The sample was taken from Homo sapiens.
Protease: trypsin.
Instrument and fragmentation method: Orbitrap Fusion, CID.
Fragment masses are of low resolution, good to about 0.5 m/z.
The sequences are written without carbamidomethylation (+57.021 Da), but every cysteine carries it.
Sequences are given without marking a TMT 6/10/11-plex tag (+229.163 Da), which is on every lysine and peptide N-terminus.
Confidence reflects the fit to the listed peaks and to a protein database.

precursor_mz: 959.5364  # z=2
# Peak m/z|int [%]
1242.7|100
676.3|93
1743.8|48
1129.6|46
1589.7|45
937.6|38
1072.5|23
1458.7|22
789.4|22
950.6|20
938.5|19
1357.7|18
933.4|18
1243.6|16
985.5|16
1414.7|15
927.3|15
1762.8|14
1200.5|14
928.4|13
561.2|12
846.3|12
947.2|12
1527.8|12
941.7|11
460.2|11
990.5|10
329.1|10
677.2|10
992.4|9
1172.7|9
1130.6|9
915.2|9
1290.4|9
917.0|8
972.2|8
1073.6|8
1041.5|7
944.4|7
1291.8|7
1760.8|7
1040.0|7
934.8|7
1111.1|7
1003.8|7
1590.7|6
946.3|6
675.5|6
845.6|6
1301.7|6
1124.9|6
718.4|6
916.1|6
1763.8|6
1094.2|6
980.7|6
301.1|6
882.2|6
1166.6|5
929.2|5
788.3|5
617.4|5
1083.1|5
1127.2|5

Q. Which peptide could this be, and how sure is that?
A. VMTDLGSGPITLLTDR (prob. 90%)

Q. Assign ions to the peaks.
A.
y5 617.4
y6 718.4
y9 985.5
y10 1072.5
y11 1129.6
y12 1242.7
y13 1357.7
y14 1458.7
y15 1589.7
b1 329.1
b2 460.2
b3 561.2
b4 676.3
b5 789.4
b6 846.3
b7 933.4
b8 990.5
b10 1200.5
b11 1301.7
b12 1414.7
b13 1527.8
b15 1743.8
a1 301.1
p-H2O^2 950.6
b4 13C 677.2
y10 13C 1073.6
y11 13C 1130.6
y12 13C 1243.6
y15 13C 1590.7

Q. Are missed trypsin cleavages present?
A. None were missed.

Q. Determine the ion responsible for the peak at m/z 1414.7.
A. The annotation at m/z 1414.7 is b12, which stands for the first 12 residues (VMTDLGSGPITL), charge 1+.